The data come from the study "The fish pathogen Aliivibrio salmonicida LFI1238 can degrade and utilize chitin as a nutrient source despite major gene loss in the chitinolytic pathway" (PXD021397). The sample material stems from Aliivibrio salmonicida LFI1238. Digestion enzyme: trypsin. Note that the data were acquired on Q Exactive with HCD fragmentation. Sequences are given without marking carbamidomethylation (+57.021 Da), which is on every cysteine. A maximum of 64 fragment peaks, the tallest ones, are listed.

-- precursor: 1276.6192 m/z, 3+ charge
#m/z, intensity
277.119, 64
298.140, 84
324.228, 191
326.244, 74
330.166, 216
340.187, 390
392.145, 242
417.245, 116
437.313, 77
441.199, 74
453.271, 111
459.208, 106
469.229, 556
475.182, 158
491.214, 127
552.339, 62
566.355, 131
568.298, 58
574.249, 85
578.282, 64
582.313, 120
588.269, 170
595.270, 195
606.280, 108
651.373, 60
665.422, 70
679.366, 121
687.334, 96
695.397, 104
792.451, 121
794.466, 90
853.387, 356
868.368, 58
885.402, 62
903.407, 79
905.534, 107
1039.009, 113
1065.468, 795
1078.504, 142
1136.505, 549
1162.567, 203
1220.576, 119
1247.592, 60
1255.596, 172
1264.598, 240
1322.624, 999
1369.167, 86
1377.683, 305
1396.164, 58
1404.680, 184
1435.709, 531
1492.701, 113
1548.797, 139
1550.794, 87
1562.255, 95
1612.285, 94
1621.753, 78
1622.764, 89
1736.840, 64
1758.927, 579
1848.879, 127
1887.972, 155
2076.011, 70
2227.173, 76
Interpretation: TIDEFVDTVANIADTFGGINLEDIKAPDCFEIER [very high]
Modified residues: only the fixed ones
Formula: C168H259N41O59S
Precursor mass error: +2.9 ppm
Explained intensity: 44%
Bond coverage: 18 of 33
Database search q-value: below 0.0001
Annotated peaks:
* 330.166 = b(3)
* 392.145 = DEF internal
* 417.245 = y(3)
* 441.199 = b(4)-H2O
* 459.208 = b(4)
* 491.214 = DEFV internal
* 578.282 = a(5)
* 588.269 = b(5)-H2O
* 606.280 = b(5)
* 687.334 = b(6)-H2O
* 853.387 = y(6)
* 903.407 = b(8)-H2O
* 1065.468 = y(8)
* 1136.505 = y(9)
* 1162.567 = y(20)²⁺
* 1255.596 = y(22)²⁺
* 1264.598 = y(10)
* 1369.167 = y(24)²⁺
* 1377.683 = y(11)
* 1396.164 = y(25)-NH3²⁺
* 1404.680 = y(25)²⁺
* 1492.701 = y(12)
* 1562.255 = y(28)²⁺
* 1621.753 = y(13)
* 1622.764 = y(13) M+1
* 1848.879 = y(15)
* 2076.011 = y(18)